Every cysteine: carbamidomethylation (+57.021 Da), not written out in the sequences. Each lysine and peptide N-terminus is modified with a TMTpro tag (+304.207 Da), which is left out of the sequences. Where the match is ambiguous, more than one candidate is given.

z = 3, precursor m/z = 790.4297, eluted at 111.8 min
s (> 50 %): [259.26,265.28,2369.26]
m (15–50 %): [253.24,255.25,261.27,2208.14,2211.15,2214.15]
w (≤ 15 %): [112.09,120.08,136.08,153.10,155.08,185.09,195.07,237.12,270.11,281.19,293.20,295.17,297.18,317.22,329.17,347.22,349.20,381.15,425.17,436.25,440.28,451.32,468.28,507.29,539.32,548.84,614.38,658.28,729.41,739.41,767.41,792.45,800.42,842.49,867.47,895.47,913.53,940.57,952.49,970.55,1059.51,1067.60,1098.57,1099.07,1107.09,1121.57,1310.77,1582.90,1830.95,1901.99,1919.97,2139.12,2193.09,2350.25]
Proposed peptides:
1. YAFNSGDVDRFQTLK | 80%
2. something else | 20%
Measured neutral mass: 2368.267 Da
Peak annotations: 112.09 R-17 immonium, 120.08 F immonium, 136.08 Y immonium, 440.28 a1, 451.32 y1, 468.28 b1, 539.32 b2, 548.84 y6^2, 800.42 b4, 940.57 y5, 1059.51 b7, 1310.77 y8, 1830.95 y13, 1901.99 y14, 2369.26 parent

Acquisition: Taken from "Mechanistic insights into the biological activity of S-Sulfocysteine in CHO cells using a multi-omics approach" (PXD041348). Species of origin: Cricetulus griseus. Experimental condition: run type: fraction series; strain: CHO-K1 GS; material: cells; extract: tryptic peptides, high pH reversed-phase fraction; fraction: fraction 3. Proteins were digested with trypsin. Run on timsTOF Pro.